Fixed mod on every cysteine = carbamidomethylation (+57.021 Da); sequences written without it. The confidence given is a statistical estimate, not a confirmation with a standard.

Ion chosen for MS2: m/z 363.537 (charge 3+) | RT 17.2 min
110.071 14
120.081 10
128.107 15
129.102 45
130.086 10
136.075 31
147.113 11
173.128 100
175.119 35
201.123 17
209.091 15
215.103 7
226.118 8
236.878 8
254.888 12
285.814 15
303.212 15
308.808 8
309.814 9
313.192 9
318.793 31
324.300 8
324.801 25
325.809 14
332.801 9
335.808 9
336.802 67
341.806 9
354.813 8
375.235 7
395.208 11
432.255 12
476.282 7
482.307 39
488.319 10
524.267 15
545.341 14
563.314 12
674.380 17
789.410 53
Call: VTVDEIEKR, probability 0.99
Modified residues: none; Monoisotopic mass: 1087.5873 Da; Matched intensity: 36%; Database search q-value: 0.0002; Observed mass: 1087.589 Da
Peak annotations: 175.119 y1 | 303.212 y2 | 432.255 y3 | 545.341 y4 | 674.380 y5 | 789.410 y6 | 395.208 y6++ | 201.123 b2 | 173.128 a2

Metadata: Digested with trypsin. Setup: Q Exactive, HCD.